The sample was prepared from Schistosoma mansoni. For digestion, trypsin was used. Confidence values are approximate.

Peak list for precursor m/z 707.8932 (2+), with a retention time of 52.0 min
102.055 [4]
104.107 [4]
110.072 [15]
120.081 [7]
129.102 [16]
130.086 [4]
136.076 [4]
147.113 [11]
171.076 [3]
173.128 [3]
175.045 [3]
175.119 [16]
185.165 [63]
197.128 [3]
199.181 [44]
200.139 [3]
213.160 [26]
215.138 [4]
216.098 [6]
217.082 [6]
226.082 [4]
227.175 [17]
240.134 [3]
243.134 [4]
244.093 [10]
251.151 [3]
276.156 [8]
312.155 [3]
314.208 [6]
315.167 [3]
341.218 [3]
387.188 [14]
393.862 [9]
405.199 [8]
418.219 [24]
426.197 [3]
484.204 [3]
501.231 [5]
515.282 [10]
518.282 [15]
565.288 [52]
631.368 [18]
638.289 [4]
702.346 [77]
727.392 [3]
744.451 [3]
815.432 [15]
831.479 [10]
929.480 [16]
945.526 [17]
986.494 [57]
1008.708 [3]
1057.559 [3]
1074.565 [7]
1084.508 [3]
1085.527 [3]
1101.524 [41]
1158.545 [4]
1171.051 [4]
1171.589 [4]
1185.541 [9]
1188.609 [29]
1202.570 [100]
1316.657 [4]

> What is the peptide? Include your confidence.
LLNENSLLLEEK, confident, 99%

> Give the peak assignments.
imm(E) at 102.055; y1-H2O at 129.102; y1-NH3 at 130.086; y1 at 147.113; a2 at 199.181; b2 at 227.175; y2 at 276.156; internal NSL at 315.167; b3 at 341.218; y3-H2O at 387.188; y3 at 405.199; y4 at 518.282; y5 at 631.368; y6 at 744.451; y7 at 831.479; y8 at 945.526; y9 at 1074.565; y10-NH3 at 1171.589; y10 at 1188.609
Another precursor seems to contribute: VLTDGNLHFGWR, 2+, precursor 707.86. Ions: y1 at 175.119; b2 at 213.160; b3 at 314.208; y3 at 418.219; y4 at 565.288; y5 at 702.346; y6 at 815.432; y7 at 929.480; y8 at 986.494; y9 at 1101.524; y10 at 1202.570